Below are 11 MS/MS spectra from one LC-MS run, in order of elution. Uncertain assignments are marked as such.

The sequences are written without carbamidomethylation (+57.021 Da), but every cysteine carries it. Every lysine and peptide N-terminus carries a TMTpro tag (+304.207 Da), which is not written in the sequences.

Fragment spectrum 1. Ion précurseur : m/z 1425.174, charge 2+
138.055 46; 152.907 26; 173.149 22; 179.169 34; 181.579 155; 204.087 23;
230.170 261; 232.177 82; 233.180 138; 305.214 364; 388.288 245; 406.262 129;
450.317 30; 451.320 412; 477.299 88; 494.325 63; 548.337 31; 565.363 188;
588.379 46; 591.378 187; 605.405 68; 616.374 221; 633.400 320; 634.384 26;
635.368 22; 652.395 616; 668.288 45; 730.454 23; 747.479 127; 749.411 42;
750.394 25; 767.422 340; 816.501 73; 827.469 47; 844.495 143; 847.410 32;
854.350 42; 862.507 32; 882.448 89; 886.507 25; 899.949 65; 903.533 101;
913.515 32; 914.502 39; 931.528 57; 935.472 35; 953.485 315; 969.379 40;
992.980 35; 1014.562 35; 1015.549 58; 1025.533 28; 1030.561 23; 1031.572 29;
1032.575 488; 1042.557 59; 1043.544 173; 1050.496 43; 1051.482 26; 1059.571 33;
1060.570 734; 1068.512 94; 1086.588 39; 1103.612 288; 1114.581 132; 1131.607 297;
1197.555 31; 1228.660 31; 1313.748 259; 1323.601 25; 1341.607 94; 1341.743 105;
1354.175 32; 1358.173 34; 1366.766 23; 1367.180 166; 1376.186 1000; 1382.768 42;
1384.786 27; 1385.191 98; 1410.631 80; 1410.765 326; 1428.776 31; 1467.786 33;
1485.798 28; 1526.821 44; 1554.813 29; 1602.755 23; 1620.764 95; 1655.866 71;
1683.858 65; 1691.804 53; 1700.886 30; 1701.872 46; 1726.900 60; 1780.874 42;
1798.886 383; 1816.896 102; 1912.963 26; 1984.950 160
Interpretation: TARPNSEAPLSGS[+79.9663]EDADDSNK, 0.50; TARPNSEAPLS[+79.9663]GSEDADDSNK, 0.45
Source protein: Eukaryotic translation initiation factor 5B (Eif5b, Q05D44)
Residues: 127-147
Species: Mus musculus
Measured neutral mass: 2848.333 Da
Explained peaks for the leading candidate:
y1 451.320
y2 565.363
y3 652.395
y4 767.422
y5 882.448
y6 953.485
y7 1068.512
y8 1197.555
b1 406.262
b2 477.299
b3 633.400
b4 730.454
b5 844.495
b6 931.528
b7 1060.570
b8 1131.607
b9 1228.660
b10 1341.743
b11 1428.776
b12 1485.798
y2-NH3 548.337
y3-H2O 634.384
y3-NH3 635.368
y4-H2O 749.411
y4-NH3 750.394
y6-H2O 935.472
y7-H2O 1050.496
y7-NH3 1051.482
y10-H3PO4 1323.601
y11-H3PO4 1410.631
y13-H3PO4 1620.764
y14-H3PO4 1691.804
b3-NH3 616.374
b5-NH3 827.469
b6-H2O 913.515
b6-NH3 914.502
b7-H2O 1042.557
b7-NH3 1043.544
b8-NH3 1114.581
b11-H2O 1410.765
b12-H2O 1467.786
b13-H3PO4 1554.813
b14-H3PO4 1683.858
b15-H3PO4 1798.886
b15-H3PO4++ 899.949
b17-H3PO4 1984.950
b17-H3PO4++ 992.980
a3 605.405
a5 816.501
a6 903.533
a7 1032.575
a8 1103.612
a10 1313.748
p-H3PO4++ 1376.186
whole tag 305.214

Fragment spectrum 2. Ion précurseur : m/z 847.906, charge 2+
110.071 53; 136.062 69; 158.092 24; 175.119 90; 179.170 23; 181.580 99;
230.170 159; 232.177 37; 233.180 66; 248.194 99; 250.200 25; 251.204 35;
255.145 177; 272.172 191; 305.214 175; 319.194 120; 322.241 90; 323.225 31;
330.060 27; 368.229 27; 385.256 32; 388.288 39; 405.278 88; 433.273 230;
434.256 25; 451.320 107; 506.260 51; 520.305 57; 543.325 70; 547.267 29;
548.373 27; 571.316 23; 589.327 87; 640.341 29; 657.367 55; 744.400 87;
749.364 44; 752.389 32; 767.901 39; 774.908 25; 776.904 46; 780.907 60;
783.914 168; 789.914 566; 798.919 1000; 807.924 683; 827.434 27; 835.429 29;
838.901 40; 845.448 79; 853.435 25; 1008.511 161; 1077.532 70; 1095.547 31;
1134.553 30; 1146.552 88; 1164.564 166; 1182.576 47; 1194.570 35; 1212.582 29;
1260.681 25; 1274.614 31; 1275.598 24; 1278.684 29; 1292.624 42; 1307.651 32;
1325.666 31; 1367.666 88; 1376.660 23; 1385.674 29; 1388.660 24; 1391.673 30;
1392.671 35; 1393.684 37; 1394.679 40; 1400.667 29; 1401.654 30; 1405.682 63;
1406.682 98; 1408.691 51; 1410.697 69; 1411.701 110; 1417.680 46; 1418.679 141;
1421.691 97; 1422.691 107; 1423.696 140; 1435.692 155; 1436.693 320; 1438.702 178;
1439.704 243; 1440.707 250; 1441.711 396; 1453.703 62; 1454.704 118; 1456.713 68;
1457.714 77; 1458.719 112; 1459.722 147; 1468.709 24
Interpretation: QSS[+79.9663]YTSNGTLPR, 0.95
Calculated monoisotopic mass: 1693.7997 Da
Source protein: Semaphorin-6D (Sema6d, Q76KF0)
Residues: 1028-1039
Species: Mus musculus
Measured neutral mass: 1693.797 Da
Stretches of unproven order: G8-T9
Explained peaks:
y1 175.119
y2 272.172
y3 385.256
y5 543.325
y6 657.367
y7 744.400
y8 845.448
y9 1008.511
b1 433.273
b2 520.305
y1-NH3 158.092
y2-NH3 255.145
y3-NH3 368.229
y6-NH3 640.341
y8-H2O 827.434
y10-H3PO4 1077.532
y11-H3PO4 1164.564
b3-H3PO4 589.327
b4-H3PO4 752.389
b5-H3PO4 853.435
b9-H3PO4 1212.582
b10-H3PO4 1325.666
a1 405.278
p-H3PO4++ 798.919
p-H2O++ 838.901
whole tag 305.214

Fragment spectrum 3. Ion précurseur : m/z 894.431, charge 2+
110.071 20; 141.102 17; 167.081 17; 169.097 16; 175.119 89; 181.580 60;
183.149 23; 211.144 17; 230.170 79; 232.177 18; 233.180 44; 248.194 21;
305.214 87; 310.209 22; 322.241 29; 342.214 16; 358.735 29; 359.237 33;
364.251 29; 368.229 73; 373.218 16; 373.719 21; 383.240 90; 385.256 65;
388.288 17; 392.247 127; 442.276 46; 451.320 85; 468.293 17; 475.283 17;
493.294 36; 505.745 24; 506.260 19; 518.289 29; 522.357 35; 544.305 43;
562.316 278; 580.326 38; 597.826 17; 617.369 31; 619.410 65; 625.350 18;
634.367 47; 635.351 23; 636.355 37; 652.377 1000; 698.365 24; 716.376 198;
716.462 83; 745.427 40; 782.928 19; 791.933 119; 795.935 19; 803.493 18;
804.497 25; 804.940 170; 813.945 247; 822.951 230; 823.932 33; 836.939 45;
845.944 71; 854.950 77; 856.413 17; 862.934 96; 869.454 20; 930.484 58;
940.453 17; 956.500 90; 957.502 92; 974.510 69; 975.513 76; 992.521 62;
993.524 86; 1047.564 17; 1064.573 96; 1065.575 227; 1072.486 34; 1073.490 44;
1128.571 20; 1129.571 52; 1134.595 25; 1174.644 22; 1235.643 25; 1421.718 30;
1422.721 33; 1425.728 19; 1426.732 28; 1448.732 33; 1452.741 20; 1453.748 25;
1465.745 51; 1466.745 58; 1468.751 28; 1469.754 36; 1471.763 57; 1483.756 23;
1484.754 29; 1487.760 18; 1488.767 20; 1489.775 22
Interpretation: STS[+79.9663]PVTDPSM[+15.9949]PIR, 0.98
Calculated monoisotopic mass: 1786.8497 Da
Source protein: ETS-related transcription factor Elf-4 (Elf4, Q9Z2U4)
Residues: 185-197
Species: Mus musculus
Measured neutral mass: 1786.847 Da
Stretches of unproven order: P4-V5, T6-D7, P8-M10, P11-I12
Explained peaks:
y1 175.119
y3 385.256
y6 716.376
y10 1128.571
b1 392.247
b2 493.294
b5 856.413
b7 1072.486
y3-NH3 368.229
y4-CH4SO 468.293
y6-CH4SO 652.377
y6-H2O 698.365
y10-CH4SO 1064.573
b2-H2O 475.283
b3-H3PO4 562.316
b7-H3PO4 974.510
a1 364.251
whole tag 305.214
b7-H3PO4 M+1 975.513
b7 M+1 1073.490

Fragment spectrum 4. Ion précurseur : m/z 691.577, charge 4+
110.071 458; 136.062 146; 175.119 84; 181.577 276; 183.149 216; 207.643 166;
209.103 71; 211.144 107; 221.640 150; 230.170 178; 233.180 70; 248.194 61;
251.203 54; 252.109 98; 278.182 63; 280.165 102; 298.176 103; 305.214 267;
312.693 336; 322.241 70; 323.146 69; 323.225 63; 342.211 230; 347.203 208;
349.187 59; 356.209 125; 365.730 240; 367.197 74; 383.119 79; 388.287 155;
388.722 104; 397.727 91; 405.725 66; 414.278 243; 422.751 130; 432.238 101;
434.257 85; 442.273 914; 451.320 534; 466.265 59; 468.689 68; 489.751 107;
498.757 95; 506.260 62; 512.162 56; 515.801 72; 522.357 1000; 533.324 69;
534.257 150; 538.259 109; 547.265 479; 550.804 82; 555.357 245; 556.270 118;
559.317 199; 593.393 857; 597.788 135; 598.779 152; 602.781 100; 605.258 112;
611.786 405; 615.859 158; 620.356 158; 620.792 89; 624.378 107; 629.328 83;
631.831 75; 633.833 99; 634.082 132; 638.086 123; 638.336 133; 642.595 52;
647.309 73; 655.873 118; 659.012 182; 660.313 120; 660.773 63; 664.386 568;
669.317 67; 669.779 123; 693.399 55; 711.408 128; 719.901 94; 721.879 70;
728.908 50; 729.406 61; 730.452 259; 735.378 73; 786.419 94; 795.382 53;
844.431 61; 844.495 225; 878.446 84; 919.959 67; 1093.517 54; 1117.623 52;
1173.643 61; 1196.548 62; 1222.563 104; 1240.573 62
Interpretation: HLS[+79.9663]STS[+79.9663]DDEPLSSVNHAAK, 0.75; HLS[+79.9663]ST[+79.9663]SDDEPLSSVNHAAK, 0.10; HLSS[+79.9663]TS[+79.9663]DDEPLSSVNHAAK, 0.10
Source protein: Cap-specific mRNA (nucleoside-2'-O-)-methyltransferase 1 (Cmtr1, Q9DBC3)
Residues: 25-43
Species: Mus musculus
Measured neutral mass: 2762.279 Da
Explained peaks for the leading candidate:
y1 451.320
y2 522.357
y3 593.393
y4 730.452
y4++ 365.730
y5 844.495
y5++ 422.751
y7++ 515.801
y8 1117.623
y8++ 559.317
y9++ 615.859
y10++ 664.386
y11++ 728.908
y12++ 786.419
b1 442.273
b1++ 221.640
b2 555.357
b2++ 278.182
y8-NH3++ 550.804
y10-NH3++ 655.873
y11-H2O++ 719.901
y14-H3PO4++ 878.446
b3-H3PO4 624.378
b3-H3PO4++ 312.693
b4-H3PO4 711.408
b4-H3PO4++ 356.209
b8-H3PO4++ 605.258
b9-H3PO4++ 669.779
a1 414.278
PL-CO internal 183.149
HA internal 209.103
PL internal 211.144
NH internal 252.109
PLS-H2O internal 280.165
PLS internal 298.176
NHA internal 323.146
imm(H) 110.071
whole tag 305.214
y11++ M+1 729.406

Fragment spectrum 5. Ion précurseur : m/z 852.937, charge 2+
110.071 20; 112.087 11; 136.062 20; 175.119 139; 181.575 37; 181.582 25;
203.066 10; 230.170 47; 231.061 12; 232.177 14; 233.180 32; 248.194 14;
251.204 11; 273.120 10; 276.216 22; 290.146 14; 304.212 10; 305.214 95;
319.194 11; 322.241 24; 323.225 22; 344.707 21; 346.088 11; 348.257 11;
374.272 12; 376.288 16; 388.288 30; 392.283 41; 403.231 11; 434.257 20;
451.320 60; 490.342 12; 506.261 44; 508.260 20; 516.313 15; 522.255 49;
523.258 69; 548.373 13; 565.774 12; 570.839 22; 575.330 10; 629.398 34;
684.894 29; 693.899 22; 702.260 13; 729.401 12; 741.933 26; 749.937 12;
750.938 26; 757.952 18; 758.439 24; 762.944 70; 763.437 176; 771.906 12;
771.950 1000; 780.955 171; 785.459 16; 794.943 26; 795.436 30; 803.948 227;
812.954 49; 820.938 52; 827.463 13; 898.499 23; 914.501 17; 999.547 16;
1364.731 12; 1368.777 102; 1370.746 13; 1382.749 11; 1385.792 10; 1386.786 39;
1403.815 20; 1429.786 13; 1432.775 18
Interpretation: M[+15.9949]RTAS[+79.9663]ELLLDR, 0.98
Calculated monoisotopic mass: 1703.8602 Da
Measured neutral mass: 1703.859 Da
Stretches of unproven order: M1-S5
Explained peaks:
y1 175.119
y2 290.146
y3 403.231
y4 516.313
y5 629.398
y6 758.439
y2-NH3 273.120
y7-H3PO4 827.463
y8-H3PO4 898.499
y9-H3PO4 999.547
b10-H3PO4 1432.775
p-H3PO4++ 803.948
p-CH4SO++ 820.938
imm(R-NH3) 112.087
whole tag 305.214

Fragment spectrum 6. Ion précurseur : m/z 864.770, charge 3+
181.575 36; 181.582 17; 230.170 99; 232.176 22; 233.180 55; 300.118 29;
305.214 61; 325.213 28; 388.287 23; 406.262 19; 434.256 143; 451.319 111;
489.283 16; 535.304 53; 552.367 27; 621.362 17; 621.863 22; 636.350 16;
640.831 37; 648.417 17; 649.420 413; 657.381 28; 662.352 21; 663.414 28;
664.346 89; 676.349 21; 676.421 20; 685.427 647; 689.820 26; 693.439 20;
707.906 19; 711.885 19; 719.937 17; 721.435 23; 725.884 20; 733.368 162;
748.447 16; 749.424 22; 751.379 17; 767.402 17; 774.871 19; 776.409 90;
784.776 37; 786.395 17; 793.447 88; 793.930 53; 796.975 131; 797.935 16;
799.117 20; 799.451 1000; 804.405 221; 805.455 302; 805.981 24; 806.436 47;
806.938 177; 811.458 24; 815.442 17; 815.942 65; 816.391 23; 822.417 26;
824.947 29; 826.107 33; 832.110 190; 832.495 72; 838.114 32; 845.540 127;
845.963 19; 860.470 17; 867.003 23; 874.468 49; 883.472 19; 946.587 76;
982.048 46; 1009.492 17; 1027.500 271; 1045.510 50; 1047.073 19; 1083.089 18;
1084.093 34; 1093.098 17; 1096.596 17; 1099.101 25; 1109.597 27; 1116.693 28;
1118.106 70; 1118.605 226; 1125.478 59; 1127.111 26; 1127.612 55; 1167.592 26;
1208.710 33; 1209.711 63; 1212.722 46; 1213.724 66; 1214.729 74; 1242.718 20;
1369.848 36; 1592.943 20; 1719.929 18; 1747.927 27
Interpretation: ETES[+79.9663]APGS[+79.9663]PRAVTPVPTK, 0.99
Calculated monoisotopic mass: 2591.2894 Da
Source protein: La-related protein 1 (Larp1, Q6ZQ58)
Residues: 491-508
Species: Mus musculus
Measured neutral mass: 2591.288 Da
Stretches of unproven order: S4-A5, P6-S8, P9-R10, A11-V12, P14-V15
Explained peaks:
y1 451.319
y2 552.367
y3 649.420
y3++ 325.213
y5 845.540
y6 946.587
y8 1116.693
y10 1369.848
y10++ 685.427
y13++ 845.963
b1 434.256
b2 535.304
b3 664.346
y10-H2O++ 676.421
y11-H3PO4++ 719.937
y12-H3PO4++ 748.447
y13-H3PO4 1592.943
y13-H3PO4++ 796.975
y14-H3PO4++ 832.495
b4-H3PO4 733.368
b5-H3PO4 804.405
b8-H3PO4 1125.478
b10-H3PO4++ 689.820
b12-H3PO4++ 774.871
a1 406.262
a3 636.350
p-H3PO4+++ 832.110
whole tag 305.214

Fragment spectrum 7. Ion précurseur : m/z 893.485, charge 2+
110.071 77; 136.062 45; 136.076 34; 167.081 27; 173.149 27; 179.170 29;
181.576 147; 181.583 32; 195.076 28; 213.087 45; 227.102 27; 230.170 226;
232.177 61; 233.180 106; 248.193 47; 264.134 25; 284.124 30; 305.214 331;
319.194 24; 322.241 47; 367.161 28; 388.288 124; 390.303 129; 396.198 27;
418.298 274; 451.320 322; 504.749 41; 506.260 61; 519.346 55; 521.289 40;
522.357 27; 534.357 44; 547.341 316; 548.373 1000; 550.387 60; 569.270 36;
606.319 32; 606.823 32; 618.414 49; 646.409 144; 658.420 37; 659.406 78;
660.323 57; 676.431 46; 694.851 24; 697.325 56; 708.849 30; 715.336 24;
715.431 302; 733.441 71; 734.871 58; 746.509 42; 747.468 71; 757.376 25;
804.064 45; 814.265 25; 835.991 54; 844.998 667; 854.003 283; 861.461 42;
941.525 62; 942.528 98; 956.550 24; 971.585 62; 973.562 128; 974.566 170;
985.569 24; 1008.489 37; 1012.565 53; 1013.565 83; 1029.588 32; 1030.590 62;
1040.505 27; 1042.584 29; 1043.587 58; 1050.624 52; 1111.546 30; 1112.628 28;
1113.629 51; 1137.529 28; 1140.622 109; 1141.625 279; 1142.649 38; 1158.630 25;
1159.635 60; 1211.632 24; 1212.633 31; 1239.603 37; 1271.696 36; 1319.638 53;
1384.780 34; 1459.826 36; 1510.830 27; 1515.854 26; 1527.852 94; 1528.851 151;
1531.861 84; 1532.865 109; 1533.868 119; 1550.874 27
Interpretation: LEVS[+79.9663]PEAQPK, 0.99
Calculated monoisotopic mass: 1784.9571 Da
Source protein: Rab11 family-interacting protein 1 (Rab11fip1, E9Q8L9)
Residues: 538-547
Species: Mus musculus
Measured neutral mass: 1784.955 Da
Stretches of unproven order: P5-E6
Explained peaks:
y1 451.320
y2 548.373
y3 676.431
y4 747.468
y6 973.562
b1 418.298
b2 547.341
b3 646.409
y3-H2O 658.420
y3-NH3 659.406
y7-H3PO4 1042.584
b4-H3PO4 715.431
b6-H3PO4 941.525
b7-H3PO4 1012.565
b8-H3PO4 1140.622
a1 390.303
a2 519.346
a3 618.414
whole tag 305.214

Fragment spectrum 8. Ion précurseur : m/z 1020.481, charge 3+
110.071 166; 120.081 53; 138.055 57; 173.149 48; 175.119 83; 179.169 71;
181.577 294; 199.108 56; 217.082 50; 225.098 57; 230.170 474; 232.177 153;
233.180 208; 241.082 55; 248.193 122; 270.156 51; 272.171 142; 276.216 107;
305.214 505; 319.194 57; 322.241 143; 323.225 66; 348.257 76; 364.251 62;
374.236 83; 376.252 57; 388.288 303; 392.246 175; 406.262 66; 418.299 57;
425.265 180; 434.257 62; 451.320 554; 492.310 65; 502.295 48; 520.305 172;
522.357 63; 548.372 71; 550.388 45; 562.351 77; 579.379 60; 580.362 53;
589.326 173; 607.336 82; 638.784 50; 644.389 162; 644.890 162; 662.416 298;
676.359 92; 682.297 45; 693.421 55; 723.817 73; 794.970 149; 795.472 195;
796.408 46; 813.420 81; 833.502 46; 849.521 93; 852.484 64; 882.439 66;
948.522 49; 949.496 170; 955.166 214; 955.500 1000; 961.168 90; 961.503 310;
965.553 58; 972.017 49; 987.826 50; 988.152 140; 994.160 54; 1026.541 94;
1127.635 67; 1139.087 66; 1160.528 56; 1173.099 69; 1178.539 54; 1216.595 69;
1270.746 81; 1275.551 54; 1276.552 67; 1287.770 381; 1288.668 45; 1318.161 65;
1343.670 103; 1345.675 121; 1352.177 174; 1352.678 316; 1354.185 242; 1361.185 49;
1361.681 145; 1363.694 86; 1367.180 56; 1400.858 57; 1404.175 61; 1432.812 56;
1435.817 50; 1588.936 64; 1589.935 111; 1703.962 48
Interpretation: SQSS[+79.9663]HS[+79.9663]YDDSTLPLIDRNQK, 0.40; SQSS[+79.9663]HSY[+79.9663]DDSTLPLIDRNQK, 0.35; SQSSHS[+79.9663]Y[+79.9663]DDSTLPLIDRNQK, 0.10; SQS[+79.9663]SHS[+79.9663]YDDSTLPLIDRNQK, 0.05
Source protein: Catenin delta-1 (Ctnnd1, P30999)
Residues: 859-878
Species: Mus musculus
Measured neutral mass: 3058.421 Da
Explained peaks for the leading candidate:
y1 451.320
y2 579.379
y3 693.421
y4 849.521
y4++ 425.265
y8 1287.770
y8++ 644.389
y9 1400.858
y11 1588.936
y11++ 794.970
y12 1703.962
y12++ 852.484
b1 392.246
b2 520.305
b3 607.336
y2-NH3 562.351
y8-NH3 1270.746
b2-H2O 502.295
b3-H2O 589.326
b4-H3PO4 676.359
b5-H3PO4 813.420
a1 364.251
a2 492.310
p-H3PO4+++ 987.826
imm(H) 110.071
whole tag 305.214
y8++ M+1 644.890
y11++ M+1 795.472
p-H3PO4+++ M+1 988.152
y11 M+1 1589.935

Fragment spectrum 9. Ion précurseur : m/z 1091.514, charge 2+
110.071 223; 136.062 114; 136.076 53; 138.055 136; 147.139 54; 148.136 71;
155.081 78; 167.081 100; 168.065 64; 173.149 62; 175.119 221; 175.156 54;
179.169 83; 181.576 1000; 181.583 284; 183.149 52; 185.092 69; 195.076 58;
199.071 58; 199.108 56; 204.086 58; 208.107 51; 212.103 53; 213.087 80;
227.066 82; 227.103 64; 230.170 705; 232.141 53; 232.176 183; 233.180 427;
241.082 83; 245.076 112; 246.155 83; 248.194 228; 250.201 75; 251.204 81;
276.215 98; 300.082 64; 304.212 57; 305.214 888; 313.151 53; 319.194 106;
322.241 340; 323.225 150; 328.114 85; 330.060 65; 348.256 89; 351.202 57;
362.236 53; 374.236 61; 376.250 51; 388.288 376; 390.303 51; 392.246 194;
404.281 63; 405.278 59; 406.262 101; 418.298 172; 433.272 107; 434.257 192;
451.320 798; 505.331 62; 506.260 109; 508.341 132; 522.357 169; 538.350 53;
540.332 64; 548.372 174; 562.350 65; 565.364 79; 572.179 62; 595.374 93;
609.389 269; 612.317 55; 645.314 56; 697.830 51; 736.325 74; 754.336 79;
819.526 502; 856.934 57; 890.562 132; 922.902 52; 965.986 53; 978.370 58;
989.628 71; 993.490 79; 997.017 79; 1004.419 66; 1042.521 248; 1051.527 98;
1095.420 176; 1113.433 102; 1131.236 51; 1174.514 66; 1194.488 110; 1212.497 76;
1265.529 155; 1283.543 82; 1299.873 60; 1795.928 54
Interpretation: SCS[+79.9663]DDEDVAPLSAK, 0.90; S[+79.9663]CSDDEDVAPLSAK, 0.05
Calculated monoisotopic mass: 2181.0158 Da
Source protein: Family with sequence homology 193, member A (Fam193a, A0A0J9YTZ5)
Residues: 126-139
Species: Mus musculus
Measured neutral mass: 2181.013 Da
Stretches of unproven order: C2-D7, P10-L11
Explained peaks for the leading candidate:
y1 451.320
y2 522.357
y3 609.389
y5 819.526
y6 890.562
y7 989.628
b1 392.246
y2-NH3 505.331
b4-H3PO4 736.325
b7-H3PO4 1095.420
b8-H3PO4 1194.488
b9-H3PO4 1265.529
p-H3PO4++ 1042.521
whole tag 305.214

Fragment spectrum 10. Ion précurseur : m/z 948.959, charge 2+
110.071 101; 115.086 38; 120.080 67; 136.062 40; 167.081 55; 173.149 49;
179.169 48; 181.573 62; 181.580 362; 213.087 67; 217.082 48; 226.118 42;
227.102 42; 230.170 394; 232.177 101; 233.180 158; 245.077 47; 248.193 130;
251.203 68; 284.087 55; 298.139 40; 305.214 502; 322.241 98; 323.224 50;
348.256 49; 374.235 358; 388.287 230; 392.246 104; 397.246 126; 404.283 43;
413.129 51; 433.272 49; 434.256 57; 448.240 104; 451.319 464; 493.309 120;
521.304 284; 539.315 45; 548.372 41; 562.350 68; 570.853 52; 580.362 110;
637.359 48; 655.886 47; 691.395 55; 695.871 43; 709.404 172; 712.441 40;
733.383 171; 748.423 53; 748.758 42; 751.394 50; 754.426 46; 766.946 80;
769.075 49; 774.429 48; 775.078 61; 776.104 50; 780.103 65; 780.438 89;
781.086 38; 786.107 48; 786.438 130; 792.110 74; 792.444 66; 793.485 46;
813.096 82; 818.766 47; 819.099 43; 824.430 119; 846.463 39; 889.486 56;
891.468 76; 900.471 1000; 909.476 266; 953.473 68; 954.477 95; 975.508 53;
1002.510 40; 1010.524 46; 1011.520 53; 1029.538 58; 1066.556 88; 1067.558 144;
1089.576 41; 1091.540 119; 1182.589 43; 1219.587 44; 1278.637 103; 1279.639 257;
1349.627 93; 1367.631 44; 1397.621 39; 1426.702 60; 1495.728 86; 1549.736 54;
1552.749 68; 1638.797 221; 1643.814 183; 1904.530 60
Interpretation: S[+79.9663]FPDIEDEEK, 0.99
Calculated monoisotopic mass: 1895.9051 Da
Source protein: Zinc finger protein 318 (Znf318, Q99PP2)
Residues: 557-566
Species: Mus musculus
Measured neutral mass: 1895.903 Da
Stretches of unproven order: S1-F2, P3-D4
Explained peaks:
y1 451.319
y2 580.362
y3 709.404
y4 824.430
y5 953.473
y6 1066.556
y8 1278.637
y2-H2O 562.350
y3-H2O 691.395
b2-H3PO4 521.304
b4-H3PO4 733.383
b5-H3PO4 846.463
b6-H3PO4 975.508
b8-H3PO4 1219.587
imm(F) 120.080
whole tag 305.214

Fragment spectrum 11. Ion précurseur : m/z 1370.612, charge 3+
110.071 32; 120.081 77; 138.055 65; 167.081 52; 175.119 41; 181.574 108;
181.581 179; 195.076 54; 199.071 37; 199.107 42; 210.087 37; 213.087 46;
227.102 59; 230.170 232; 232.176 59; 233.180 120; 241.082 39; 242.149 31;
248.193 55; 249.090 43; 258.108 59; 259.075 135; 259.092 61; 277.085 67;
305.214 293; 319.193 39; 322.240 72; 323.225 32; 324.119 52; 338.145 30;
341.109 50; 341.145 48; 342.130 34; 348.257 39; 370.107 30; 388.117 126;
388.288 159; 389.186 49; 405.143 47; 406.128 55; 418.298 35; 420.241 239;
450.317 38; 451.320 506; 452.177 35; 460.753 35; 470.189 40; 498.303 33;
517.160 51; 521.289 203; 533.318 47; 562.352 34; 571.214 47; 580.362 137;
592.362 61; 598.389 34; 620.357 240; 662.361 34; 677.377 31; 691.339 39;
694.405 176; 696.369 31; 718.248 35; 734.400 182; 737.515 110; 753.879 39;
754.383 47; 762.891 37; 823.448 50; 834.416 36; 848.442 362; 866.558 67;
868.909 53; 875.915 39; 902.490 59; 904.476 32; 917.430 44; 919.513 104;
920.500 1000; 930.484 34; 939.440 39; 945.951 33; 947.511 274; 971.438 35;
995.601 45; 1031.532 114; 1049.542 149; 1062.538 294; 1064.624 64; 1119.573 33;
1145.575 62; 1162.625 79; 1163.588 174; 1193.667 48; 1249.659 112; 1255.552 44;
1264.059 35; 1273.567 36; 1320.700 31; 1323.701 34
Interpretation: DTVNNVDTSS[+79.9663]SDFTM[+15.9949]LQEM[+15.9949]EEASLEPENEK, 0.40; DTVNNVDTSSS[+79.9663]DFTM[+15.9949]LQEM[+15.9949]EEASLEPENEK, 0.25; DTVNNVDTS[+79.9663]SSDFTM[+15.9949]LQEM[+15.9949]EEASLEPENEK, 0.20; DTVNNVDTSSSDFT[+79.9663]M[+15.9949]LQEM[+15.9949]EEASLEPENEK, 0.15
Source protein: Scaffold attachment factor B1 (Safb, D3YXK2)
Residues: 187-216
Species: Mus musculus
Measured neutral mass: 4108.814 Da
Explained peaks for the leading candidate:
y1 451.320
y2 580.362
y3 694.405
y4 823.448
y5 920.500
y5++ 460.753
y6 1049.542
y7 1162.625
y8 1249.659
y9 1320.700
b1 420.241
b2 521.289
b3 620.357
b4 734.400
b5 848.442
b6 947.511
b7 1062.538
b8 1163.588
y2-H2O 562.352
y3-NH3 677.377
y5-H2O 902.490
y6-H2O 1031.532
b6-NH3 930.484
b8-H2O 1145.575
a3 592.362
a6 919.513
EP-CO internal 199.107
EP internal 227.102
EE-H2O internal 241.082
LQ internal 242.149
TM[+15.9949] internal 249.090
QE internal 258.108
EM[+15.9949]-H2O internal 259.075
EE internal 259.092
EM[+15.9949] internal 277.085
PEN internal 341.145
EM[+15.9949]E-H2O internal 388.117
M[+15.9949]LQ internal 389.186
QEM[+15.9949] internal 405.143
EM[+15.9949]E internal 406.128
EPEN internal 470.189
imm(F) 120.081
whole tag 305.214

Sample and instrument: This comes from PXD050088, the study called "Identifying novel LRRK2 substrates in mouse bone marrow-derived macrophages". Sample origin: Mus musculus. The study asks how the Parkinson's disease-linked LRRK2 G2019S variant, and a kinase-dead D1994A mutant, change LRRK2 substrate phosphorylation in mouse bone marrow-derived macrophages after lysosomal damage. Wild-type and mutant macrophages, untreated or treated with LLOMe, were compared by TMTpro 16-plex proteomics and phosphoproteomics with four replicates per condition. The proteins had been digested by trypsin. Spectra were acquired by HCD fragmentation; the instrument was Orbitrap Eclipse.